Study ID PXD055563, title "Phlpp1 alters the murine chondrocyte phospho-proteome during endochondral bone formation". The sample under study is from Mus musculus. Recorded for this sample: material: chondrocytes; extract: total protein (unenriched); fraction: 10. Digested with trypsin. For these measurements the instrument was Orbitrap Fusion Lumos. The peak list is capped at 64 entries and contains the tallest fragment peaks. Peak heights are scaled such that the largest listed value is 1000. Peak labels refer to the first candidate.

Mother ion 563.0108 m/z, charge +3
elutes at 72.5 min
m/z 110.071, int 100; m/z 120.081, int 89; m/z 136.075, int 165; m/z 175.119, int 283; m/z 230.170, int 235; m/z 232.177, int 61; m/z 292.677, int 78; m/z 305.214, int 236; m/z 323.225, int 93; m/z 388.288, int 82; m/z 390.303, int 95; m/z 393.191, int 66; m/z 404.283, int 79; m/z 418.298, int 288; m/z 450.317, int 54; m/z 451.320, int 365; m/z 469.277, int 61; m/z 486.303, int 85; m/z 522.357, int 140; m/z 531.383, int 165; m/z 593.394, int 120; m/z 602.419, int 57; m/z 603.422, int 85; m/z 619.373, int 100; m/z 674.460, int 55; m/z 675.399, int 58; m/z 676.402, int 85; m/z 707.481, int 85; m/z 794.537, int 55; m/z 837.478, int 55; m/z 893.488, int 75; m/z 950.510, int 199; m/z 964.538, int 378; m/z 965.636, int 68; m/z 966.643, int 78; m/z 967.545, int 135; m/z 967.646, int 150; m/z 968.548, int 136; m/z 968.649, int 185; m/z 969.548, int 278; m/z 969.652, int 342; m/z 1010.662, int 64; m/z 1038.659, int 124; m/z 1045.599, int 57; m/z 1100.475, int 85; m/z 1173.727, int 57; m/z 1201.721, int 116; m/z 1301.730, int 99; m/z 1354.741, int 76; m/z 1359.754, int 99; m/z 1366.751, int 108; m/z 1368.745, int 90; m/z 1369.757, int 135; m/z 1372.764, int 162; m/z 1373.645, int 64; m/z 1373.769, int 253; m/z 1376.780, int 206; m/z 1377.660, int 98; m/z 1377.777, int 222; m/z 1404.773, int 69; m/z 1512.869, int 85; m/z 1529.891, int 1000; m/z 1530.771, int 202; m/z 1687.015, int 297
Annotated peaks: 120.081 = Imm-F, 136.075 = Imm-Y, 175.119 = y1+, 305.214 = cleaved tag, 469.277 = y4-NH3+, 486.303 = y4+, 794.537 = b2+, 893.488 = y7+, 950.510 = y8+, 1010.662 = a4+, 1038.659 = b4+, 1173.727 = a5+, 1201.721 = b5+, 1687.015 = p+
Candidates:
#1 [TMTpro]-K[TMTpro]GPFYPTLR, 90%
Modifications: a TMTpro tag on the N-terminus and a TMTpro tag on K1 | Formula: C68[13C]14H129N15[15N]4O18 | Calculated mass: 1686.0114 Da | Precursor error: -0.5 ppm | Share of listed intensity explained: 20% | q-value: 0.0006 | Source protein: Malignant T-cell-amplified sequence 2 (Mcts2, Q9CQ21)